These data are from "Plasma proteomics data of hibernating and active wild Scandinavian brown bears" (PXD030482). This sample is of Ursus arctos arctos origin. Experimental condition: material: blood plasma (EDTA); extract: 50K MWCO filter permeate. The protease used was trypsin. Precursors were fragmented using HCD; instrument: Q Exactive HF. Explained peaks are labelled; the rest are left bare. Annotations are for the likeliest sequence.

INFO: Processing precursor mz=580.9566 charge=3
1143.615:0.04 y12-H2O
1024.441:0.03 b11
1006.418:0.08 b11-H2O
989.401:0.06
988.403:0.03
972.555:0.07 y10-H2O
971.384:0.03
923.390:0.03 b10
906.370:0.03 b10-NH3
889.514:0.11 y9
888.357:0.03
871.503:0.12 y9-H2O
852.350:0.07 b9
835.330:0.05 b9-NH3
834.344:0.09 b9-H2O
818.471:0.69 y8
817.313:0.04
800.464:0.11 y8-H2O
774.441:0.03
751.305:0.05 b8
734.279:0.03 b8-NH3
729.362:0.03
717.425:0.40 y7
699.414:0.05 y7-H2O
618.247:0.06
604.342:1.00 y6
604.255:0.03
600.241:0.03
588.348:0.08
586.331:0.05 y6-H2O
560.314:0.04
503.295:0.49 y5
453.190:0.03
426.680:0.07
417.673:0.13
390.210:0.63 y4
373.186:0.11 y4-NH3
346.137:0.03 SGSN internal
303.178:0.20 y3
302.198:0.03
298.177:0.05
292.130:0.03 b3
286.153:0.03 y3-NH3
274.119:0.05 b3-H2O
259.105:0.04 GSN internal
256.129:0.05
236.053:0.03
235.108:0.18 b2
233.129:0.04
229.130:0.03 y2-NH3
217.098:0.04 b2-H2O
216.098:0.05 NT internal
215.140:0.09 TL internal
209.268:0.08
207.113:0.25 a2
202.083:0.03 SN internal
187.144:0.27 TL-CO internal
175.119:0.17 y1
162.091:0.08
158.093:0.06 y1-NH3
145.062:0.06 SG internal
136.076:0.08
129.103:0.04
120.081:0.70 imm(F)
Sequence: FSGSNSGNTATLTISGAR
Posterior probability: 0.99
Alternatives: none found
Formula: C71H117N23O28
Calculated mass: 1739.8438 Da
Intensity explained: 85%
Bonds covered: 11 of 17
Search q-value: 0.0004
Observed mass: 1739.848 Da